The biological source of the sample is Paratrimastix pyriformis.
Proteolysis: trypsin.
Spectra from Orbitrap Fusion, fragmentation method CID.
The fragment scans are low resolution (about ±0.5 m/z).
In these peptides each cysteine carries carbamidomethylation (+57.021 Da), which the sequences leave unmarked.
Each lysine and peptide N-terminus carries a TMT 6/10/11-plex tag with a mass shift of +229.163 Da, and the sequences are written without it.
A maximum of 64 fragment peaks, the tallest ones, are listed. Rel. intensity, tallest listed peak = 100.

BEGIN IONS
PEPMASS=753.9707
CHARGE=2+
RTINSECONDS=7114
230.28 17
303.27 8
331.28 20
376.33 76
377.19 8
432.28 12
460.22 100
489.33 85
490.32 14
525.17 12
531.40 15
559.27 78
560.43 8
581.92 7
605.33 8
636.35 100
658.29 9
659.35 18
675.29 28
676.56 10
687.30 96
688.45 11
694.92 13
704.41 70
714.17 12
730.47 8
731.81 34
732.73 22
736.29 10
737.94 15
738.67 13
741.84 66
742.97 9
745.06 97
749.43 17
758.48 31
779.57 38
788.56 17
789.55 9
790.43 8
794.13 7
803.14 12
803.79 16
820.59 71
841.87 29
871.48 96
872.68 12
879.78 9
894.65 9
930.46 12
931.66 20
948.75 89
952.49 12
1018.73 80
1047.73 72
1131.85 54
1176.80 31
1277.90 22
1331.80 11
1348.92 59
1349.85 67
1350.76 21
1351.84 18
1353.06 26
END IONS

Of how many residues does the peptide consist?
The peptide is 9 residues long.

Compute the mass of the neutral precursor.
Result 1505.927 Da; calc: (m/z − 1.00728) × 2.

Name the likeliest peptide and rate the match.
1. TEVQALFLK - secure, 99%

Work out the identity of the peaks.
460.22	b_2+
636.35	y_3+
745.06	precursor-H2O++
871.48	b_6+
687.30	b_4+
948.75	y_6+
489.33	y_2+
1018.73	b_7+
559.27	b_3+
376.33	y_1+
1047.73	y_7+
820.59	y_5+
1131.85	b_8+
1176.80	y_8+
758.48	b_5+
331.28	b_1+
931.66	y_6-NH3+
749.43	y_4+
531.40	a_3+
490.32	y_2+ isotope
432.28	a_2+
688.45	b_4+ isotope
377.19	y_1+ isotope
560.43	b_3+ isotope
730.47	a_5+
303.27	a_1+

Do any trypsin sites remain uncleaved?
No, none.